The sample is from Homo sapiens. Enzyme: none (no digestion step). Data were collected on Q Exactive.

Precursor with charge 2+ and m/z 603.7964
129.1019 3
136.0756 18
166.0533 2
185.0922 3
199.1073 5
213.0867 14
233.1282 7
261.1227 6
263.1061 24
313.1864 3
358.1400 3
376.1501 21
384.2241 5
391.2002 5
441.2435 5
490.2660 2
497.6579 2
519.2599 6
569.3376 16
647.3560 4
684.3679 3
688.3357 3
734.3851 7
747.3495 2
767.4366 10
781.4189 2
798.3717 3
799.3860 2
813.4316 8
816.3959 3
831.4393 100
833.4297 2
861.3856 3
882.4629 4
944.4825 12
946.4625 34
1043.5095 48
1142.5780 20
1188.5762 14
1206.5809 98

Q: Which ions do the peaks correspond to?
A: 166.0533 [y1 +M(ox)] | 263.1061 [y2 +P] | 391.2002 [y3 +K] | 519.2599 [y4 +Q] | 647.3560 [y5 +K] | 734.3851 [y6 +S] | 831.4393 [y7 +P] | 946.4625 [y8 +D] | 1043.5095 [y9 +P] | 261.1227 [b2 +YP] | 376.1501 [b3 +D] | 688.3357 [b6 +PSK] | 816.3959 [b7 +Q] | 944.4825 [b8 +K] | 199.1073 [y2-CH4SO] | 767.4366 [y7-CH4SO] | 813.4316 [y7-H2O] | 882.4629 [y8-CH4SO] | 358.1400 [b3-H2O] | 798.3717 [b7-H2O] | 233.1282 [a2] | 1206.5809 [precursor] | 185.0922 [internal PS] | 213.0867 [internal PD] | 313.1864 [internal PSK] | 441.2435 [internal PSKQ] | 569.3376 [internal PSKQK] | 136.0756 [immonium Y]

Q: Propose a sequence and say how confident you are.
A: YPDPSKQKPM(ox) (confidence 0.99)

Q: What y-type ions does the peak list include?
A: y1, y2, y3, y4, y5, y6, y7, y8 and y9.

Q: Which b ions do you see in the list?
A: b2, b3, b6, b7 and b8.

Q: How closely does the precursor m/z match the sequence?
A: Taking 603.7948 as the calculated m/z, the error equals +2.6 ppm.

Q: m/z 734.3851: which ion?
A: For m/z 734.3851, the assignment is y6: the last 6 residues (SKQKPM), charge 1+.